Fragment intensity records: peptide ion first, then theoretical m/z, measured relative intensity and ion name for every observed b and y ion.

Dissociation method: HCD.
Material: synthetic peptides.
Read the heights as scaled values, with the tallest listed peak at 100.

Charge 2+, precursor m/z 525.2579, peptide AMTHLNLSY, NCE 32
182.081 100 y1
203.085 5 b2
269.113 46 y2
304.133 1 b3
334.663 4 b6^2
382.197 1 y3
434.721 2 b8^2
441.191 21 b4
554.276 32 b5
668.318 65 b6
746.383 2 y6
781.403 40 b7
847.431 2 y7
868.435 11 b8

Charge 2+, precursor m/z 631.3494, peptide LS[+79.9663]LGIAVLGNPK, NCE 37
147.113 6 y1
244.166 62 y2
281.090 9 b2
358.208 18 y3
415.230 45 y4
451.195 3 b4
528.314 54 y5
627.382 43 y6
698.420 100 y7
811.504 15 y8
868.525 44 y9
981.609 7 y10

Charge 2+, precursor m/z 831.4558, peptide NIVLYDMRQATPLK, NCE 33
147.113 30 y1
228.134 100 b2
260.197 12 y2
327.203 72 b3
357.250 82 y3
440.287 17 b4
458.297 12 y4
472.771 5 y8^2
529.334 2 y5
611.816 3 y10^2
668.358 17 y11^2
717.892 30 y12^2
774.434 3 y13^2
813.494 5 y7
944.535 37 y8
1005.519 5 b8
1059.562 22 y9
1133.577 3 b9
1204.614 13 b10
1222.625 47 y10
1305.662 48 b11
1335.709 43 y11
1434.777 27 y12
1515.799 7 b13

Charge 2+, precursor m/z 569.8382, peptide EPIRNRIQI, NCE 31
260.160 2 y2
383.720 5 b6^2
440.262 2 b7^2
496.288 2 b4
504.291 25 b8^2
505.317 100 y8^2
643.389 8 y5

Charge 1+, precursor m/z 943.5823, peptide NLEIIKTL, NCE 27
228.134 47 b2
233.150 2 y2
357.177 67 b3
361.245 30 y3
470.261 100 b4
474.329 19 y4
583.345 27 b5
587.413 7 y5
711.440 5 b6
716.455 4 y6
812.488 44 b7